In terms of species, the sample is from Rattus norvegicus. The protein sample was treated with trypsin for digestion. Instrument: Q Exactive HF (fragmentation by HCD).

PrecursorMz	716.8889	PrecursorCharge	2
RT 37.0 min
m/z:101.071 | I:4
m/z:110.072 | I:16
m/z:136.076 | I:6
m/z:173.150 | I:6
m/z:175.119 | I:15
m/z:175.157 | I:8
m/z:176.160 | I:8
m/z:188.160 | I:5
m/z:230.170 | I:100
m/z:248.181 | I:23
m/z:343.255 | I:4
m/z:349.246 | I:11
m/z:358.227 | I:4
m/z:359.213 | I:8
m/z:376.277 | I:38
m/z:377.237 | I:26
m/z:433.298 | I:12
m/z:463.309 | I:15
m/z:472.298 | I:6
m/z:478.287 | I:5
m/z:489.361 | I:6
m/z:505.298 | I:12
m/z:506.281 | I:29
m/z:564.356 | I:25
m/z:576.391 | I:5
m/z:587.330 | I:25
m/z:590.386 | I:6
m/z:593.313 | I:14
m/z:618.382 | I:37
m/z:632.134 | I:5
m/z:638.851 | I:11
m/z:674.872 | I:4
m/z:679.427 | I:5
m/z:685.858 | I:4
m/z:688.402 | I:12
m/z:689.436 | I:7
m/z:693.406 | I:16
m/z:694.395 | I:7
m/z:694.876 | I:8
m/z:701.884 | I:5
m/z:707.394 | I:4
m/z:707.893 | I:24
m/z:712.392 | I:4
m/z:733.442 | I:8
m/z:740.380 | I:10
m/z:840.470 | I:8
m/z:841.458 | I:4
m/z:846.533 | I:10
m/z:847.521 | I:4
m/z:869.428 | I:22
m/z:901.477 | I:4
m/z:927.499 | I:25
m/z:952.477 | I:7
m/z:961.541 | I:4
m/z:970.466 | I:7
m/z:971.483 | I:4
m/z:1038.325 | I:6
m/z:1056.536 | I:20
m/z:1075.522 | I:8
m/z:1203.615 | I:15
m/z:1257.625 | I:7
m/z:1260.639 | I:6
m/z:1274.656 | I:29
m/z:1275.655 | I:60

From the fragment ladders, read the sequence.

The neutral mass of the precursor (m/z 716.8889, 2+) is 1431.763 Da.

Take water plus a proton (19.018) as the start and read the y series from the C-terminus:
y1 376.277: +357.259 = K(+229.16)
y2 463.309: +87.032 = S
y3 564.356: +101.047 = T
y4 693.406: +129.050 = E
y5 840.470: +147.064 = F
y6 927.499: +87.029 = S
y7 1056.536: +129.037 = E
Gap between the last y ion and the whole peptide (MH+): 376.23 = F with the terminal +229.16

b-ion series, N-terminus onward, starting at 1.007 (a proton):
b1 377.237: +376.230 = F with the terminal +229.16
b2 506.281: +129.044 = E
b3 593.313: +87.032 = S
b4 740.380: +147.067 = F
b5 869.428: +129.048 = E
b6 970.466: +101.038 = T
End of the b ladder to MH+ - H2O: 444.29 = possibly K(+229.16) + S

Peptide match [TMT6plex]-FESFETSK[TMT6plex]; calc. mass 1431.765 Da.

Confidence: 99%
Marked peaks: 230.170 = intact tag; 349.246 = a1; 376.277 = y1; 377.237 = b1; 463.309 = y2; 478.287 = a2; 506.281 = b2; 564.356 = y3; 593.313 = b3; 693.406 = y4; 707.893 = parent-H2O^2; 712.392 = a4; 740.380 = b4; 840.470 = y5; 869.428 = b5; 927.499 = y6; 952.477 = b6-H2O; 970.466 = b6; 1056.536 = y7